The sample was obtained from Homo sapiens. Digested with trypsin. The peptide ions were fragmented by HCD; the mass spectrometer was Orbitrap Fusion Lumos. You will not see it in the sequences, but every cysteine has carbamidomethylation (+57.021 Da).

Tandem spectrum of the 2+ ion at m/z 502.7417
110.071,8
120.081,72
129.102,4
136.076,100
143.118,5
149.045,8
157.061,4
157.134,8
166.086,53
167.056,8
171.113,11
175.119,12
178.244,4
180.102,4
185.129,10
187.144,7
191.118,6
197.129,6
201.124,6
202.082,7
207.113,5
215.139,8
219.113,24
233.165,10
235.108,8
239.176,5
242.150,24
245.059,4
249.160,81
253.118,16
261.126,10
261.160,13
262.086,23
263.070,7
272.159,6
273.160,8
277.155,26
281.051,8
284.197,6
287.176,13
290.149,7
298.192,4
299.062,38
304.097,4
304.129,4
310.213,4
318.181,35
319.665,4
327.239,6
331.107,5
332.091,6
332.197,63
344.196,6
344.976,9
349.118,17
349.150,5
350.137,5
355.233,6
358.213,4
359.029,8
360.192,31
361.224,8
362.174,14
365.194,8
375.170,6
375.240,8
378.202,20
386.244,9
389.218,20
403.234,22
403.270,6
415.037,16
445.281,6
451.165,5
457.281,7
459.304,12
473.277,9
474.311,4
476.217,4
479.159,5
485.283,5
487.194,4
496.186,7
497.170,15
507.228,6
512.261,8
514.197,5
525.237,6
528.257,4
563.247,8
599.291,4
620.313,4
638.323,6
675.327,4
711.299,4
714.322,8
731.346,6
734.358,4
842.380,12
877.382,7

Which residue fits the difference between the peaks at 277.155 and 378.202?
Gap of 101.047 observed, consistent with residue mass 101.048 for threonine (T).

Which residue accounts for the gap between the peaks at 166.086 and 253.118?
The two peaks differ by 87.032; this matches serine (S), residue mass 87.032.

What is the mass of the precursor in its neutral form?
1003.469 Da; that is (m/z − 1.00728) times 2.

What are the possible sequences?
  LYTIM[+15.9949]NSF (99%)

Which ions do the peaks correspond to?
{"immonium F": 120.081, "immonium Y": 136.076, "y1": 166.086, "y2-18": 235.108, "a2": 249.160, "y2": 253.118, "b2": 277.155, "int(M[+15.9949]NS-18)": 331.107, "int(M[+15.9949]NS)": 349.118, "y3-18": 349.150, "y3-17": 350.137, "b3-18": 360.192, "int(TIM[+15.9949])": 362.174, "int(IM[+15.9949]N)": 375.170, "b3": 378.202, "b4-18": 473.277, "int(TIM[+15.9949]N)": 476.217, "y4-18": 496.186, "y4-17": 497.170, "y4": 514.197, "int(YTIM[+15.9949])": 525.237, "b5-18": 620.313, "b5": 638.323, "y6-17": 711.299, "b6-18": 734.358}

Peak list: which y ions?
y1, y2 and y4.

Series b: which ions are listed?
b2, b3 and b5.